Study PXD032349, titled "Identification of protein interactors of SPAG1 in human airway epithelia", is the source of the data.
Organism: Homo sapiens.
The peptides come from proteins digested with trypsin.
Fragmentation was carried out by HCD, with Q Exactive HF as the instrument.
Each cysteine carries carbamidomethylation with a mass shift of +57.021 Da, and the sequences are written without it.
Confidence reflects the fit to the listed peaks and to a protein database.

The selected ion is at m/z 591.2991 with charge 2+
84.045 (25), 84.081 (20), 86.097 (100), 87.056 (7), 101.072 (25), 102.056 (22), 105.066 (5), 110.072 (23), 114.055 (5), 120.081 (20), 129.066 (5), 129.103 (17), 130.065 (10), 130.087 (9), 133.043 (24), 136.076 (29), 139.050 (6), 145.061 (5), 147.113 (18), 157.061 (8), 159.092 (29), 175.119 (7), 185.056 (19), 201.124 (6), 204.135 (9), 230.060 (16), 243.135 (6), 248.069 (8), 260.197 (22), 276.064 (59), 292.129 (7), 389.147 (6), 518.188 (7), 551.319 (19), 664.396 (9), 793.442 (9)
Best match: CDLEIYQLK
P(correct): 0.99
Other candidates: -
Modified residues: only the fixed ones | Calculated mass: 1180.5798 Da | Error: +3.2 ppm | Bonds covered: 6 of 8 | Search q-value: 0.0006 | Organism: Homo sapiens | Neutral mass: 1180.584 Da | Residues whose order the peaks leave open: C1-D2, Y6-Q7
What each peak is: 84.045 imm. E-H2O; 84.081 imm. K-NH3; 86.097 imm. L/I; 101.072 imm. Q; 102.056 imm. E; 129.103 y1-H2O; 130.087 y1-NH3; 133.043 a1; 136.076 imm. Y; 147.113 y1; 243.135 int LE; 248.069 a2; 260.197 y2; 276.064 b2; 292.129 int YQ; 389.147 b3; 518.188 b4; 551.319 y4; 664.396 y5; 793.442 y6